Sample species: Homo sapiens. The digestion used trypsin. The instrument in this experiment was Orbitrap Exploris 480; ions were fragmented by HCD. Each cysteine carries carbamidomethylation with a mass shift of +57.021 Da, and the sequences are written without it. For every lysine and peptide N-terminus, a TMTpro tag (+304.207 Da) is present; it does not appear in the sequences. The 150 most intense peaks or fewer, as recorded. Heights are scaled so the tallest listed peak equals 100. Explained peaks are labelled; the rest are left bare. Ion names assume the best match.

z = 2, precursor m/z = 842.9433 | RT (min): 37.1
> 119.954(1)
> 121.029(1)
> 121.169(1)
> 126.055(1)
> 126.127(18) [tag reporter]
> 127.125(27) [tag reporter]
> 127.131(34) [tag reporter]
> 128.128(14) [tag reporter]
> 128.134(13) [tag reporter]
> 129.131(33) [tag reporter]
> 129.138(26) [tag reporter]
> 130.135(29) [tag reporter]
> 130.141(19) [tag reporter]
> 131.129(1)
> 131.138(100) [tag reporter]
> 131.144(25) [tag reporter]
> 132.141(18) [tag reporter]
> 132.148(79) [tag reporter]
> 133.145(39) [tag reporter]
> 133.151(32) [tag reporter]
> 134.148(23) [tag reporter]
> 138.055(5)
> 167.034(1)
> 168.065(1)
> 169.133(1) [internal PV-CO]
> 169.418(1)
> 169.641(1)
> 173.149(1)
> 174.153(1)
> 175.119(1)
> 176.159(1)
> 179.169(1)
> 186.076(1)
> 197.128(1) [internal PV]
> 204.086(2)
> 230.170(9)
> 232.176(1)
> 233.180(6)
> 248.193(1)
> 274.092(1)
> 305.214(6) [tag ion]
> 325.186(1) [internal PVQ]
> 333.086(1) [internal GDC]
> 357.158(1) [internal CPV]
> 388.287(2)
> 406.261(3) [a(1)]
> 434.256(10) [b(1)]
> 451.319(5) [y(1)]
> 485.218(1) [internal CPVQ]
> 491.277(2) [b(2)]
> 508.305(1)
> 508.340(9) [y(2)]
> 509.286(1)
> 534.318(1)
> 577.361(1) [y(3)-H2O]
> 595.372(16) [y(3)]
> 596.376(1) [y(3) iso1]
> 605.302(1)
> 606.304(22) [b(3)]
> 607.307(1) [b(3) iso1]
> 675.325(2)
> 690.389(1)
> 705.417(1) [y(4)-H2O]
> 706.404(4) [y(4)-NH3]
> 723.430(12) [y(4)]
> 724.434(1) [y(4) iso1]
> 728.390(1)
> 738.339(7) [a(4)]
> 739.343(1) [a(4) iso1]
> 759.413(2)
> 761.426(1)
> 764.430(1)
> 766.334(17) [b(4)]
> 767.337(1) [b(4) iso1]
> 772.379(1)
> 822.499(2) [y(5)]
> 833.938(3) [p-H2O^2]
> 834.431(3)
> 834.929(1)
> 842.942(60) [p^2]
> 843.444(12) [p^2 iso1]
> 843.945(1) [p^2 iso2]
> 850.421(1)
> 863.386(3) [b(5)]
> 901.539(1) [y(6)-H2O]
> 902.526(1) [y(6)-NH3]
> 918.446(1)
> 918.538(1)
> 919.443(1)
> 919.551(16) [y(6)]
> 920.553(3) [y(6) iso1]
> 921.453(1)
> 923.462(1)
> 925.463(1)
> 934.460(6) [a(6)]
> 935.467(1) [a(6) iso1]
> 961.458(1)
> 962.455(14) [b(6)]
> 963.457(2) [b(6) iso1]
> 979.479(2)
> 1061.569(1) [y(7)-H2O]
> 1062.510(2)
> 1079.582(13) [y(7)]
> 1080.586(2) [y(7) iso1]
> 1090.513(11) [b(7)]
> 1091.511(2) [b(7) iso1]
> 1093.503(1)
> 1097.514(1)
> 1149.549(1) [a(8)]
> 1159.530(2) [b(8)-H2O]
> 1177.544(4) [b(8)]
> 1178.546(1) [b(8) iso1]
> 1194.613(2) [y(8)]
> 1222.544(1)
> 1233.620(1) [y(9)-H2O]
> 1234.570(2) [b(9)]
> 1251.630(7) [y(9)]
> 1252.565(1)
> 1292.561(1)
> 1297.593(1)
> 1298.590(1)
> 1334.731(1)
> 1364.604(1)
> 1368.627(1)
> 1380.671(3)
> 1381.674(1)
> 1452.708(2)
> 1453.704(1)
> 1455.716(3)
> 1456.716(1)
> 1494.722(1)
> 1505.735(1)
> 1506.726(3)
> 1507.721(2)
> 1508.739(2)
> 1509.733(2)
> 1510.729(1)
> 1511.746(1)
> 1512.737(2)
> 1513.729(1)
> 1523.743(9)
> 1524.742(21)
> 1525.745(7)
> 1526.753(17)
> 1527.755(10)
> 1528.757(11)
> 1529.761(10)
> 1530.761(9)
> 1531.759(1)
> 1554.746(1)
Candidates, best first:
- EGDCPVQSGK, probability 99%
Chemical formula: C58[13C]14H119N15[15N]4O24S
Calculated monoisotopic mass: 1683.8747 Da
Precursor error: -1.6 ppm
Matched intensity: 81%
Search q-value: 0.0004
Precursor neutral mass: 1683.872 Da
Order not shown by the fragments: none